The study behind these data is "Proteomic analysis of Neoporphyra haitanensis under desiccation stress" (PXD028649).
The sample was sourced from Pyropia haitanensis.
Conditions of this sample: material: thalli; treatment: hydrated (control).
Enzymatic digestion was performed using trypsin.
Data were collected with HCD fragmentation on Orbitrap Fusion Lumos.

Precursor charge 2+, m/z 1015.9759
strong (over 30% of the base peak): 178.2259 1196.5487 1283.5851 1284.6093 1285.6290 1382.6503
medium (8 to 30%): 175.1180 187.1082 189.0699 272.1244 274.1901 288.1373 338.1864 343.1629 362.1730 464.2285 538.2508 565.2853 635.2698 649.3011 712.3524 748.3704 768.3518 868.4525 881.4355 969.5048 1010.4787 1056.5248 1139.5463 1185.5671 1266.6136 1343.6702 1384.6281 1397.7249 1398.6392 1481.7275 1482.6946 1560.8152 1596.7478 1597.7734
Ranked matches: {"GMVFDVVSGEEITEAEYR": "high, 99%"}
Calculated mass: 2029.9303 Da; Precursor error: +3.4 ppm; Share of listed intensity explained: 44%; Bond coverage: 12 of 17; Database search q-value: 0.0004; Source protein: Uncharacterized protein (I4F81_010684, A0ACC3CDZ8); Position in protein: 409-426; Precursor neutral mass: 2029.937 Da; Order not shown by the fragments: G1-M2, G9-E10, T13-E16
Interpreted peaks:
175.1180 → y(1)+
187.1082 → internal-VS
189.0699 → b(2)+
288.1373 → b(3)+
338.1864 → y(2)+
362.1730 → internal-VFD
649.3011 → b(6)+
748.3704 → b(7)+
768.3518 → y(6)+
881.4355 → y(7)+
1010.4787 → y(8)+
1196.5487 → y(10)+
1283.5851 → y(11)+
1382.6503 → y(12)+
1481.7275 → y(13)+
1596.7478 → y(14)+
Another precursor seems to contribute: DVGAEYIVESTGVFTTTDK, charge 2, m/z 1016.49; its peaks: b(3)+ 272.1244, b(4)+ 343.1629, y(5)+ 565.2853, b(6)+ 635.2698, y(6)+ 712.3524, y(10)+ 1056.5248, y(11)+ 1185.5671, y(13)+ 1397.7249